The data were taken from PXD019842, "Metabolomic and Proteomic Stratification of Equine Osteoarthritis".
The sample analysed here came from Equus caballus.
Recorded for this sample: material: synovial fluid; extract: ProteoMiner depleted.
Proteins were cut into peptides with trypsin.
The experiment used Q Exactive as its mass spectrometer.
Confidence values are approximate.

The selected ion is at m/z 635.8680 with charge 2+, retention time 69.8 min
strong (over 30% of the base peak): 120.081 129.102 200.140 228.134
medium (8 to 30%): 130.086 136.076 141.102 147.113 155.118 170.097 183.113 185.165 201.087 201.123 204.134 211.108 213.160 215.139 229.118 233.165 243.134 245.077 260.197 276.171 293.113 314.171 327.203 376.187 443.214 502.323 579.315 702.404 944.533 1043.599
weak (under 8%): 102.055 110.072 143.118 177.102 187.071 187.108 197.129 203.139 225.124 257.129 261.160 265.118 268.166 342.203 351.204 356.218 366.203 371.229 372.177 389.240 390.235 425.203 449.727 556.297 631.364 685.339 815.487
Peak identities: y(1) 147.113, y(2) 260.197, y(3) 389.240, y(4) 502.323, y(5) 631.364, y(6) 702.404, y(7) 815.487, y(8) 944.533, y(9) 1043.599, b(2) 228.134, b(3) 327.203, y(1)-H2O 129.102, y(1)-NH3 130.086, y(3)-H2O 371.229, b(2)-NH3 211.108, a(2) 200.140, internal-ELA 314.171, internal-LVE 342.203, internal-LEL 356.218, internal-ELE 372.177, internal-ELAE 443.214, Imm-E 102.055
Ranked matches: {"NLVELAELELK": "99%"}
Formula: C57H99N13O19; Calculated monoisotopic mass: 1269.7180 Da; Precursor error: +2.7 ppm; Share of listed intensity explained: 49%; Backbone bonds with an ion: 9 of 10; Source protein: Sorting nexin (SNX6, A0A9L0TTN2); Position in protein: 401-411; Residues the ladder does not order: N1-L2